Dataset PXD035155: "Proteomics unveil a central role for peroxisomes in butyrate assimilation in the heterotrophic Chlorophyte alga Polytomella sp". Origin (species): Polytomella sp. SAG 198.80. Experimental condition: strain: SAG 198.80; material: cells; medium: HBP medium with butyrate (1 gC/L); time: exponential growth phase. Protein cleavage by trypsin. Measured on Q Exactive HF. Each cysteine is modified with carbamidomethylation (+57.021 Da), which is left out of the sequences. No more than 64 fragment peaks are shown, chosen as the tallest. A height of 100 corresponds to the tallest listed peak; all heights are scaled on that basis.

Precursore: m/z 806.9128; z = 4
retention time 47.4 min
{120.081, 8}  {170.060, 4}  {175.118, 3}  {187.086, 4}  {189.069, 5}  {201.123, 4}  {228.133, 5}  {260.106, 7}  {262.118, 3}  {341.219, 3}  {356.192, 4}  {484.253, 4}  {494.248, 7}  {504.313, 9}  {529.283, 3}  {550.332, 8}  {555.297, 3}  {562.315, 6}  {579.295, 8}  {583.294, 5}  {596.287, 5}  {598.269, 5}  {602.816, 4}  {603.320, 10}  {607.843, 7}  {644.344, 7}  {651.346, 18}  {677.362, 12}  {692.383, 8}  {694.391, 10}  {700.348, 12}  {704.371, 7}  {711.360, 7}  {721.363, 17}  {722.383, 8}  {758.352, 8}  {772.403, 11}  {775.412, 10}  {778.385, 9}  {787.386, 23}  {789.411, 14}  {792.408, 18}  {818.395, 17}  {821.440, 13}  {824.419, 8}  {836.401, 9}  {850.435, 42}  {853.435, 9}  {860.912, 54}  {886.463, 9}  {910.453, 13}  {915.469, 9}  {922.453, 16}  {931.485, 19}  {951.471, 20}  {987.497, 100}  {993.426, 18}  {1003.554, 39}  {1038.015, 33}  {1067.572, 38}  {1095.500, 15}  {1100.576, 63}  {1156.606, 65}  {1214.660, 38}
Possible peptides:
- GMALNLQADHVGVVVFGN(+0.98)DSVIHQGDLVYR: 75%
- something unlisted: 25%
Assignments: [(120.081, "F immonium"), (175.118, "y1"), (189.069, "b2"), (228.133, "int. LN"), (260.106, "b3"), (341.219, "int. LNL"), (356.192, "int. NLQ"), (494.248, "y8++"), (550.332, "y4"), (583.294, "b6-NH3"), (704.371, "y6-H2O"), (711.360, "b7-NH3"), (722.383, "y6"), (778.385, "y14-H2O++"), (787.386, "y14++"), (792.408, "b23+++"), (850.435, "y7"), (860.912, "y15++"), (910.453, "y16++"), (951.471, "y26+++"), (987.497, "y8"), (1038.015, "y19++"), (1100.576, "y9")]